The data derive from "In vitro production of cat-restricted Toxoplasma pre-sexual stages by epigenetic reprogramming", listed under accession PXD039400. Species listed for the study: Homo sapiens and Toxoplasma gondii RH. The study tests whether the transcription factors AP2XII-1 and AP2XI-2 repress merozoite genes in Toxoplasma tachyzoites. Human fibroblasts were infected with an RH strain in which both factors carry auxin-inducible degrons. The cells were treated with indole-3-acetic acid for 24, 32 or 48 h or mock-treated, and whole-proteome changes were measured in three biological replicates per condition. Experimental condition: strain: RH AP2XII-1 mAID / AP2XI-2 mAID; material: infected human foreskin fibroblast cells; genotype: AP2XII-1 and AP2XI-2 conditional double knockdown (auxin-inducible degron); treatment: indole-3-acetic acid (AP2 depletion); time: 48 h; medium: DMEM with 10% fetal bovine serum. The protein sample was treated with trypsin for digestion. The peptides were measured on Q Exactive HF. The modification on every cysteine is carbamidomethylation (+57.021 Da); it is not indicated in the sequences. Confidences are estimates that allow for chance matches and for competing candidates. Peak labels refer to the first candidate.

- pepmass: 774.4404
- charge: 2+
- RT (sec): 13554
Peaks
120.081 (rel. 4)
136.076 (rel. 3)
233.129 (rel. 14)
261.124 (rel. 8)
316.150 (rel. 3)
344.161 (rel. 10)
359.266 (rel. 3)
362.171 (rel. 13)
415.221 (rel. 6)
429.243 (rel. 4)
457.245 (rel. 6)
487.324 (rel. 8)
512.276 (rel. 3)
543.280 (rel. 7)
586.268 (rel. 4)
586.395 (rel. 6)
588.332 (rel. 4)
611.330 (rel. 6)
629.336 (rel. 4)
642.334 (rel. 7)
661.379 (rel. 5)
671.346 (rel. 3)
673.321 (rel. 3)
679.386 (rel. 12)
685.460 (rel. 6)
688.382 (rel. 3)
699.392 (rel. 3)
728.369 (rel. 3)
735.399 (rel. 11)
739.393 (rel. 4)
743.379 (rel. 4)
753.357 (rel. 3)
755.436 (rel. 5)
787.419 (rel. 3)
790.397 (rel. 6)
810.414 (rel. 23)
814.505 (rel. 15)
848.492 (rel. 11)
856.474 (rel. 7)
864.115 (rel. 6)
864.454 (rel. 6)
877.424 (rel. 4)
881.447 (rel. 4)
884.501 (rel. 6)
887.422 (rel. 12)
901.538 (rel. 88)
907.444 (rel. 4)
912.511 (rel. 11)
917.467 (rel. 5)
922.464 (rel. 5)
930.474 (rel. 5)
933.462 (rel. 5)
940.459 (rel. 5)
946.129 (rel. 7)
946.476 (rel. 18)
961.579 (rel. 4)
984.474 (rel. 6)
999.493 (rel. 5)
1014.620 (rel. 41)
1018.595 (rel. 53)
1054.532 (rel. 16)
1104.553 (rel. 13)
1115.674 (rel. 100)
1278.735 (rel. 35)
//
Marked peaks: {"359.266": "y3 +VLK", "487.324": "y4 +Q", "586.395": "y5 +V", "685.460": "y6 +V", "814.505": "y7 +E", "901.538": "y8 +S", "1014.620": "y9 +I", "1115.674": "y10 +T", "1278.735": "y11 +Y", "884.501": "y8-17", "679.386": "y12-18^2", "629.336": "b6-18", "233.129": "int PY-28", "261.124": "int PY", "316.150": "int SEV", "344.161": "int PYT-18", "362.171": "int PYT", "415.221": "int SEVV", "136.076": "immonium Y"}
Best match: TAPYTISEVVQVLK
How sure: very strong, 99%
Close rivals: none
Modified residues: none
Chemical formula: C71H118N16O22
Calculated monoisotopic mass: 1546.8607 Da
Mass error: +3.6 ppm
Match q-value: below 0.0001
Precursor neutral mass: 1546.866 Da